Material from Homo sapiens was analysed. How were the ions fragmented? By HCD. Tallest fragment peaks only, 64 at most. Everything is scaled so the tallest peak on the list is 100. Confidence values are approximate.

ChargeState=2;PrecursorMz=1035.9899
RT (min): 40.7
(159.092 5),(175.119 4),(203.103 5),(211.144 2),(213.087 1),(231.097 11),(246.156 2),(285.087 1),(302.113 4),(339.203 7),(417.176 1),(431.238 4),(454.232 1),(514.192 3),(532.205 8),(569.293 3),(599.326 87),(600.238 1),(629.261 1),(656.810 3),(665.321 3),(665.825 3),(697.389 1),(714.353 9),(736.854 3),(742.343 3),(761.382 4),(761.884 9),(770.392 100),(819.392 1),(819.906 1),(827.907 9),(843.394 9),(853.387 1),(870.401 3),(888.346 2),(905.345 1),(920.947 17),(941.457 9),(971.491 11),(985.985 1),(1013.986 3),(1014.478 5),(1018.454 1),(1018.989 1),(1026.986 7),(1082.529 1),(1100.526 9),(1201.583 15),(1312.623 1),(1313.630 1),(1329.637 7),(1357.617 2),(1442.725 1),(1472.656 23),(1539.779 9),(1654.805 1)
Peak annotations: [(175.12, "y1"), (246.16, "y2"), (431.24, "y4"), (599.33, "y6"), (714.35, "y7"), (843.39, "y8"), (971.49, "y9"), (1100.53, "y10"), (1201.58, "y11"), (1329.64, "y12"), (665.32, "y12++"), (1442.73, "y13"), (1539.78, "y14"), (770.39, "y14++"), (1654.81, "y15"), (827.91, "y15++"), (920.95, "y16++"), (231.10, "b2"), (417.18, "b3"), (532.21, "b4"), (629.26, "b5"), (742.34, "b6"), (870.40, "b7"), (1357.62, "b11"), (1472.66, "b12"), (1082.53, "y10-H2O"), (1312.62, "y12-NH3"), (656.81, "y12-NH3++"), (761.38, "y14-H2O++"), (761.88, "y14-NH3++"), (819.39, "y15-NH3++"), (213.09, "b2-H2O"), (514.19, "b4-H2O"), (203.10, "a2"), (1026.99, "precursor-H2O++"), (211.14, "internal-PL"), (302.11, "internal-WD"), (339.20, "internal-PLQ"), (454.23, "internal-DPLQ"), (569.29, "internal-PLQTE"), (697.39, "internal-PLQTEK"), (159.09, "imm W"), (665.83, "y12++ 13C"), (1313.63, "y12-NH3 13C")]
Candidate: TEWDPLQTEKEDPAGQAR
How sure: near certain
Mods: none
Formula: C88H135N25O33
Theoretical neutral mass: 2069.9654 Da
Intensity explained: 93%
Backbone bonds with an ion: 14 of 17
Organism: Homo sapiens
Stretches of unproven order: T1-E2, P13-A14, G15-Q16